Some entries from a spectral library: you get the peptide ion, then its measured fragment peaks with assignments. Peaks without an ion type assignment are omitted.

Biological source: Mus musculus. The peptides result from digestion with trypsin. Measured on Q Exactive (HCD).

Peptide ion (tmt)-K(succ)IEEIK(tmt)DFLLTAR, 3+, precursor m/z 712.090
<peaks>
> 102.056 113 <E immonium>;
> 112.088 103 <R-NH3 immonium>;
> 120.081 455 <F immonium>;
> 158.093 239 <y1-NH3>;
> 173.092 72 <int. TA>;
> 175.119 828 <y1>;
> 229.130 117 <y2-NH3>;
> 230.171 999 <cleaved tag>;
> 246.156 172 <y2>;
> 330.178 112 <y3-NH3>;
> 347.204 91 <y3>;
> 430.288 78 <a1>;
> 458.282 728 <b1>;
> 460.289 159 <y4>;
> 473.294 81 <int. K(tmt)D>;
> 571.367 273 <b2>;
> 573.374 70 <y5>;
> 586.377 80 <int. IK(tmt)D>;
> 596.867 70 <y8(2+)>;
> 600.396 81 <int. EIK(tmt)>;
> 650.400 130 <b6(2+)>;
> 653.409 145 <y9(2+)>;
> 700.409 248 <b3>;
> 706.418 82 <parent-NH3(3+)>;
> 707.914 705 <b7(2+)>;
> 715.421 77 <int. EIK(tmt)D>;
> 717.931 99 <y10(2+)>;
> 718.431 102 <y10(2+) iso1>;
> 720.441 807 <y6>;
> 781.449 324 <b8(2+)>;
> 829.451 219 <b4>;
> 835.470 139 <y7>;
> 837.991 247 <b9(2+)>;
> 894.532 104 <b10(2+)>;
> 942.537 106 <b5>
</peaks>
Match probability: 0.90

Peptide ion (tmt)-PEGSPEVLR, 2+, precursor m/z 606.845
<peaks>
> 102.055 34 <E immonium>;
> 112.088 71 <R-NH3 immonium>;
> 157.109 37 <y1-H2O>;
> 158.093 163 <y1-NH3>;
> 175.119 760 <y1>;
> 230.171 999 <cleaved tag>;
> 271.177 125 <y2-NH3>;
> 288.204 40 <y2>;
> 326.171 81 <int. PEV>;
> 370.245 38 <y3-NH3>;
> 387.272 188 <y3>;
> 428.273 59 <a2>;
> 456.266 154 <b2>;
> 513.287 66 <b3>;
> 572.325 94 <a4>;
> 582.309 89 <b4-H2O>;
> 596.343 35 <y5-NH3>;
> 600.320 328 <b4>;
> 613.367 62 <y5>;
> 757.421 211 <y7>;
> 798.421 86 <a6>;
> 826.416 485 <b6>;
> 897.494 53 <a7>;
> 925.485 201 <b7>
</peaks>
Match probability: 0.99

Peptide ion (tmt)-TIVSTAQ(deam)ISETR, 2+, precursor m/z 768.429
<peaks>
> 102.056 60 <E immonium>;
> 112.088 63 <R-NH3 immonium>;
> 158.093 176 <y1-NH3>;
> 175.119 464 <y1>;
> 201.087 61 <int. AQ(deam)>;
> 217.082 52 <int. SE>;
> 230.171 999 <cleaved tag>;
> 258.157 46 <y2-H2O>;
> 259.140 198 <y2-NH3>;
> 276.167 911 <y2>;
> 303.223 276 <a1>;
> 331.218 739 <b1>;
> 416.308 171 <a2>;
> 426.292 102 <b2-H2O>;
> 444.303 596 <b2>;
> 475.215 59 <y4-NH3>;
> 515.377 92 <a3>;
> 543.371 330 <b3>;
> 605.326 275 <y5>;
> 612.391 66 <b4-H2O>;
> 630.403 149 <b4>;
> 713.441 115 <b5-H2O>;
> 731.450 112 <b5>;
> 759.421 76 <parent-H2O(2+)>;
> 759.925 107 <parent-H2O(2+) iso1>;
> 784.476 74 <b6-H2O>;
> 802.489 167 <b6>;
> 805.407 62 <y7>;
> 903.532 50 <a7>;
> 906.454 79 <y8>;
> 931.531 426 <b7>;
> 993.485 231 <y9>;
> 1044.615 83 <b8>;
> 1092.555 210 <y10>;
> 1205.637 152 <y11>
</peaks>
Match probability: 0.99